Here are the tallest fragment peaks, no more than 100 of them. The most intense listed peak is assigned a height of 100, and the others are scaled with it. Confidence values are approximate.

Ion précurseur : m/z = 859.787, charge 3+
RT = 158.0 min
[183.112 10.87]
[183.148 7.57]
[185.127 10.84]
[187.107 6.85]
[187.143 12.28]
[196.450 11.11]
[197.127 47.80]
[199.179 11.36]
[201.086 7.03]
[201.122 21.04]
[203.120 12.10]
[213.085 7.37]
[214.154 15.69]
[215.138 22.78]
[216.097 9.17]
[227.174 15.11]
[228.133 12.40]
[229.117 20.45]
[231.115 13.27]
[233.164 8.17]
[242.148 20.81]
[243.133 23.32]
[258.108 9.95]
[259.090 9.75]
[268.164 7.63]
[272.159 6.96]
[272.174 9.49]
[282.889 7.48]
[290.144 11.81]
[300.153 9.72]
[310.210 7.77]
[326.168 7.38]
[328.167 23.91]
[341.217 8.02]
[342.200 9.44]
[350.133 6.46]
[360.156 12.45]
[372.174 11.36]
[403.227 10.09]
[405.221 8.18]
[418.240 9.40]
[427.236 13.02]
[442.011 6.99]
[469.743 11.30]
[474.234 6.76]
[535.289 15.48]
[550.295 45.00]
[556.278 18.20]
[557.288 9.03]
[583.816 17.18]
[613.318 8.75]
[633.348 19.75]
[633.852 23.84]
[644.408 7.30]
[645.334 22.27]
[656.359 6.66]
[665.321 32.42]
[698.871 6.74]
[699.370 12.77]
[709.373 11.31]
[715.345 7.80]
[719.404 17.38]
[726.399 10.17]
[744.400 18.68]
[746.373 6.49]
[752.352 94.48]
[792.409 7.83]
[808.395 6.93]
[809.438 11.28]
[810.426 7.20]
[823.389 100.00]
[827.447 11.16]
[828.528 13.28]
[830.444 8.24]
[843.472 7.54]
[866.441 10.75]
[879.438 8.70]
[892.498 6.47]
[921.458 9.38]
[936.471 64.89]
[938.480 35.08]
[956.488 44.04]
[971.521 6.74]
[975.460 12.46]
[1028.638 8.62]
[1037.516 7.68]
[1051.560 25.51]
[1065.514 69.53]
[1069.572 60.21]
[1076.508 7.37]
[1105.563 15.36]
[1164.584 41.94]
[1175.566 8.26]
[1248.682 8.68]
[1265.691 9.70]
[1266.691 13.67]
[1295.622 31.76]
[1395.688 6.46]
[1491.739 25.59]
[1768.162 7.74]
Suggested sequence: QILEELTELPVM[+15.9949]VELASDFLDR picked at isotope +1
Match confidence: 90%
Next best: none close
Elemental formula: C114H186N26O39S
Share of listed intensity explained: 59%
Bond coverage: 16 of 21
Organism: Sparus aurata
Residues the ladder does not order: Q1-I2, L3-E5, P10-V11, D21-R22
Marked peaks: 185.127 internal LA; 187.143 internal LT-CO; 197.127 internal PV; 199.179 internal IL-CO; 201.122 internal VE-CO; 214.154 a2; 215.138 internal LT; 227.174 internal IL; 229.117 internal VE; 242.148 b2; 243.133 internal LE; 259.090 internal EE; 272.159 internal LAS; 290.144 y2; 310.210 internal LPV; 342.200 internal VEL; 350.133 internal SDF; 372.174 internal LEE; 403.227 y3; 550.295 y4; 613.318 b5; 665.321 y5; 709.373 b6-NH3; 726.399 b6; 752.352 y6; 809.438 b7-H2O; 810.426 b7-NH3; 823.389 y7; 827.447 b7; 936.471 y8; 938.480 b8-H2O; 956.488 b8; 1051.560 b9-H2O; 1065.514 y9; 1069.572 b9; 1164.584 y10; 1265.691 b11; 1266.691 b11 isotope; 1395.688 b12-NH3

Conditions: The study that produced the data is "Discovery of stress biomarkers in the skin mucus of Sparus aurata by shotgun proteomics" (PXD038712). The specimen is from Sparus aurata. The sample: material: skin mucus; treatment: hypoxia. The digesting enzyme was trypsin. Instrument: Q Exactive.